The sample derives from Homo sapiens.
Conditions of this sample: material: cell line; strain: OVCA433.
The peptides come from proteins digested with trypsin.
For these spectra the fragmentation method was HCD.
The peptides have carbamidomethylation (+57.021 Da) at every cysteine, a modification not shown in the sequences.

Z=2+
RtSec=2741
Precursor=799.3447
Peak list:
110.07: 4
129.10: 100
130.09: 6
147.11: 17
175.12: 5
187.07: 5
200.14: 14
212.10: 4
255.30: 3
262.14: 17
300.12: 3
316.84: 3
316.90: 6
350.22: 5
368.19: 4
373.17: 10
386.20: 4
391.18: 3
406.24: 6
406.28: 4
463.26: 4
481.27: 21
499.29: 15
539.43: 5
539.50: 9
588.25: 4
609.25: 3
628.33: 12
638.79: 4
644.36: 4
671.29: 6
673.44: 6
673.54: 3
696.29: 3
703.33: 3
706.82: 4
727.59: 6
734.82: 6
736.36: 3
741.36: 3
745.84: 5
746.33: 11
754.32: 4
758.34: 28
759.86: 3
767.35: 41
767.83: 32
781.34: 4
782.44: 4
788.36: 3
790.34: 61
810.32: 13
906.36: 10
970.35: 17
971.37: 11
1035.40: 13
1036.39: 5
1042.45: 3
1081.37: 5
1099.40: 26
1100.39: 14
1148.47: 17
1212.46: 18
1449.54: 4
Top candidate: EGAKLECGGSAM(ox)EDK
ID confidence: 99%
Runners-up: n/a
Formula: C62H104N18O27S2; Calculated monoisotopic mass: 1596.6760 Da; Precursor mass error: -0.7 ppm; Bond coverage: 11 of 14
What each peak is:
mz,ion
129.10,y1-18
790.34,prec-18^2
767.35,prec-64^2
1099.40,y10
481.27,b5-18
147.11,y1
970.35,y9
262.14,y2
499.29,b5
1035.40,y10-64
810.32,y8
628.33,b6
746.33,y8-64
373.17,y3-18
906.36,y9-64
130.09,y1-17
734.82,y14^2
187.07,b2
386.20,b4
368.19,b4-18
696.29,y6
609.25,y5
788.36,b7
391.18,y3
1042.45,b11-18